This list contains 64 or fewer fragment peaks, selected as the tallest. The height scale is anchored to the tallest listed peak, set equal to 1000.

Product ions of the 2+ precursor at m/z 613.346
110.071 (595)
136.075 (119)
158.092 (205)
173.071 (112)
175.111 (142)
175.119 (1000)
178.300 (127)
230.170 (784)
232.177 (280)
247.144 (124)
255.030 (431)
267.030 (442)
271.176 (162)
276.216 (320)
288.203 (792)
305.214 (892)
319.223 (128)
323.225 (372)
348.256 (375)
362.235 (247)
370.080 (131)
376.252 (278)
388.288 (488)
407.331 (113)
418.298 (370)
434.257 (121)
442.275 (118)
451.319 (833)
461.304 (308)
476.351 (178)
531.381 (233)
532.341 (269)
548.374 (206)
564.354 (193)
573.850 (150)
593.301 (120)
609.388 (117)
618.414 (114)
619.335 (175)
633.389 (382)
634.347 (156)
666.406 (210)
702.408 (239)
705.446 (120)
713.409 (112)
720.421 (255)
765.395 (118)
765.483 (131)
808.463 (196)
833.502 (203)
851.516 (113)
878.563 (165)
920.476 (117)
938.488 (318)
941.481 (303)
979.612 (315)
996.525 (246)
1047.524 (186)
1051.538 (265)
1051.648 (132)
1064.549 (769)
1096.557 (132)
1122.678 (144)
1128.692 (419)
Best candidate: [+304.2071]-GVATSW[+31.9898]LR
How sure: very likely, 90%
Molecular formula: C48[13C]7H89N13[15N]2O16; Calculated mass: 1224.6787 Da; Matched intensity: 30%; Protein: NADPH--cytochrome P450 reductase (Por, P37040); Location: 488-495; Protein's organism: Mus musculus; Observed mass: 1224.677 Da
Explained peaks: y1-17 = 158.09 | y1 = 175.12 | y2-17 = 271.18 | y2 = 288.20 | cleaved tag = 305.21 | b1 = 362.24 | b2 = 461.30 | b3 = 532.34 | y4 = 593.30 | b4 = 633.39 | b5-18 = 702.41 | b5 = 720.42 | y6 = 765.40 | b6-18 = 920.48 | b6 = 938.49

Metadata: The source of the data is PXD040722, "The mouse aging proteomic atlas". Material from Mus musculus was analysed. Sample conditions: strain: C57BL/6J; genotype: wild type; mixed in run: ages 6, 15, 24 and 30 months. Enzymatic digestion was performed using trypsin. Recorded on Orbitrap Fusion Lumos.